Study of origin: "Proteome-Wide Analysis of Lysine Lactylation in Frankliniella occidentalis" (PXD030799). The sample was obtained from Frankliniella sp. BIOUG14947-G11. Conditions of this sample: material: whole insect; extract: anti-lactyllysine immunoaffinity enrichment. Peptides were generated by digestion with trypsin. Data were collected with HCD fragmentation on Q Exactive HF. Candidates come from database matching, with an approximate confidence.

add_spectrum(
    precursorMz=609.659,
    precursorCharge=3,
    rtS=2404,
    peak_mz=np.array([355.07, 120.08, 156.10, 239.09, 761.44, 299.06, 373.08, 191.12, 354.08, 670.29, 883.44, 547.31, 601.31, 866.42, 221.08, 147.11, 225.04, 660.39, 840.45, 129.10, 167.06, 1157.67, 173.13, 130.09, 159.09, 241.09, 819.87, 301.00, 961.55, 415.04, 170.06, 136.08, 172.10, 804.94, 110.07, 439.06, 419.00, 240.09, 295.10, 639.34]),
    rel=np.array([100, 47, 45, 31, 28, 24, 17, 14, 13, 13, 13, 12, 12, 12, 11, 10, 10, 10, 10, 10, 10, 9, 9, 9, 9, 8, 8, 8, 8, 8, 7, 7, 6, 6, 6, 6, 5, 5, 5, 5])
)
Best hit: FAQDHAPVK[+72.0211]TLTEAVK (90%)
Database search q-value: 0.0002
Protein: Malic enzyme (LOC127748649, A0A9C6XAI1)
Residues the ladder does not order: Q3-A6, P7-V8, T12-V15
Assignments: 120.08 (imm F), 761.44 (y7), 191.12 (a2), 670.29 (b6), 547.31 (y5), 866.42 (b8), 147.11 (y1), 660.39 (y6), 840.45 (y15++), 129.10 (y1-H2O), 1157.67 (y10), 130.09 (y1-NH3), 961.55 (y8), 804.94 (y14++), 110.07 (imm H)